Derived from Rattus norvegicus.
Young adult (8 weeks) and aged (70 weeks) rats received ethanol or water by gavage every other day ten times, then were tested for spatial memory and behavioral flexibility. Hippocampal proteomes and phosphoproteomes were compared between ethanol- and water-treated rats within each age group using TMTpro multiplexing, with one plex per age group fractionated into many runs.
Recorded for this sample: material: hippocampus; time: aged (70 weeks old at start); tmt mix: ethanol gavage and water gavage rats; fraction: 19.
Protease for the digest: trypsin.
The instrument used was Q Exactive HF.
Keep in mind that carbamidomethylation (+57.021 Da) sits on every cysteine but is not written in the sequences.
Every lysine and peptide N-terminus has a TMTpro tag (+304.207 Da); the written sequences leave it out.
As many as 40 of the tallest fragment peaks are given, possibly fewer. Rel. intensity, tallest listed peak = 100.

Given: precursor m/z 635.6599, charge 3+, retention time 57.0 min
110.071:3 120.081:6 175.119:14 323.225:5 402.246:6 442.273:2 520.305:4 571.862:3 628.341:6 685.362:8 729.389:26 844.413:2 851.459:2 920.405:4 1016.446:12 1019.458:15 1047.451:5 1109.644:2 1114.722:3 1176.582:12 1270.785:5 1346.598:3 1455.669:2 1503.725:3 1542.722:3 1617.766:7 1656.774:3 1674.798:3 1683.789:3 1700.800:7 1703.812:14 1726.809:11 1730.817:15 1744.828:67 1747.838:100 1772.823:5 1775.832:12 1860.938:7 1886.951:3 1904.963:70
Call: QSFTTVADTPENLR, carrying a sodium ion in place of a proton (+21.982 Da) at an undetermined site
Chance of being right: 40%
Peaks accounted for:
m/z 120.081: imm F
m/z 175.119: y1
m/z 402.246: y3
m/z 520.305: b2
m/z 628.341: y5
m/z 729.389: y6
m/z 851.459: b5-H2O
m/z 920.405: y8-NH3
m/z 1176.582: b8
m/z 1455.669: y13-NH3
m/z 1503.725: b11
m/z 1617.766: b12
m/z 1904.963: p